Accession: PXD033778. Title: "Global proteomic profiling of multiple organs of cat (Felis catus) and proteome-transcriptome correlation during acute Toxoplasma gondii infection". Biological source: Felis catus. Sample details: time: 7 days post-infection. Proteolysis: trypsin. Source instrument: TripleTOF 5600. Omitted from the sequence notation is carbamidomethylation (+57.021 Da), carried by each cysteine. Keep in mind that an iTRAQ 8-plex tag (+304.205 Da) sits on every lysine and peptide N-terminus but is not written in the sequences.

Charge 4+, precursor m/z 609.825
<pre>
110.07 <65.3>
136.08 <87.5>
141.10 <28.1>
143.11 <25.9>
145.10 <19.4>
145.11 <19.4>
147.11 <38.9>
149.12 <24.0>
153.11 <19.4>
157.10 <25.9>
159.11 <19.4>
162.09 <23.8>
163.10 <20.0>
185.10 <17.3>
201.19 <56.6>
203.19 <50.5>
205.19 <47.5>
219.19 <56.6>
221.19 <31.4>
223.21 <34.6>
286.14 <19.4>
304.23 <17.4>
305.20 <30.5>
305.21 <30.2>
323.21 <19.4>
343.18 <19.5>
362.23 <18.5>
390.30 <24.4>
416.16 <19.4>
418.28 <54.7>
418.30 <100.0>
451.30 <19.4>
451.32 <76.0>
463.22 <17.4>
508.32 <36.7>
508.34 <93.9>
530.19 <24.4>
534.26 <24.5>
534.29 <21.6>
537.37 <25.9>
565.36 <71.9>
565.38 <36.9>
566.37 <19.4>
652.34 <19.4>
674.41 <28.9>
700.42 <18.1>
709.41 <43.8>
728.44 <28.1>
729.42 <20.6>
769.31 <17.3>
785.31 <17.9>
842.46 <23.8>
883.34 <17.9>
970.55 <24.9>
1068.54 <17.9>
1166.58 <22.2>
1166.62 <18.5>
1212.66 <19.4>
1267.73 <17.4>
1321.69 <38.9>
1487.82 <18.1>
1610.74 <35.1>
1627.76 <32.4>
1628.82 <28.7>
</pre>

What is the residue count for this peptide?
It has 15 residues.

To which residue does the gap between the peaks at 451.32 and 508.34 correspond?
The gap equals 57.02 and corresponds to glycine (G), which has a residue mass of 57.02.

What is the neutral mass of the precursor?
A neutral mass of 2435.271 Da follows from (m/z − 1.00728) × 4.

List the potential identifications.
IFYNQQNHYDVTTGK
Probability correct: 0.99

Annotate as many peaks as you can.
110.07 Imm-H | 136.08 Imm-Y | 305.20 y3(2+) | 305.21 tag ion | 390.30 a1 | 418.30 b1 | 451.32 y1 | 508.34 y2 | 530.19 int(NHYD) | 537.37 a2 | 565.36 b2 | 700.42 a3 | 728.44 b3 | 842.46 b4 | 1321.69 y9-NH3 | 1610.74 b10-NH3 | 1627.76 b10

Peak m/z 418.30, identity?
Ion: b1. m/z: 418.30. Corresponds to the first residue (I), charge 1+.

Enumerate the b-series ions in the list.
b1, b2, b3, b4 and b10.

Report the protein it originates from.
C1q domain-containing protein (ADIPOQ, A0ABI7ZDP2), residues 217 to 231; number of other genes with the same peptide: 3.

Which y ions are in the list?
y1, y2 and y3.